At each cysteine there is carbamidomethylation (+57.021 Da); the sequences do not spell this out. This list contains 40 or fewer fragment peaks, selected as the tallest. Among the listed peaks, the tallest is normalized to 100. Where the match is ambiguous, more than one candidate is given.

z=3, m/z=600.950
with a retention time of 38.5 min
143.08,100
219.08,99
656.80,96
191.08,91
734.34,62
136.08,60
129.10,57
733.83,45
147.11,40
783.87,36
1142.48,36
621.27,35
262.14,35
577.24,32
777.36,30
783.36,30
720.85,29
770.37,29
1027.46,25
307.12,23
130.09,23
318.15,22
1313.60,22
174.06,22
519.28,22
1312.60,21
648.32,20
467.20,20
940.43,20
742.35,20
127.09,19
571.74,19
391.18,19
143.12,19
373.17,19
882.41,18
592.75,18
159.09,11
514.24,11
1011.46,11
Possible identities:
1. [+43.0058]-SMVKGLDSYEEKEDK (high)
PTMs: carbamylation on the N-terminus
Formula: C75H121N19O30S
Theoretical neutral mass: 1799.8247 Da
Bonds covered: 12 of 14
Source protein: Centrosomal AT-AC splicing factor (CENATAC, Q86UT8)
Precursor neutral mass: 1799.828 Da
Matched peaks: {"y11++": 656.80, "imm Y": 136.08, "y1-H2O": 129.10, "y1": 147.11, "y9": 1142.48, "y2": 262.14, "y6": 777.36, "y12++": 720.85, "y13++": 770.37, "y8": 1027.46, "y1-NH3": 130.09, "y11 isotope": 1313.60, "y4": 519.28, "y11": 1312.60, "y5": 648.32, "y7": 940.43, "y9++": 571.74, "y3": 391.18, "y3-H2O": 373.17, "y8++": 514.24}

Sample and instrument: Derived from Homo sapiens. Recorded for this sample: strain: LoVo. Digest: trypsin. Fragmentation method: HCD.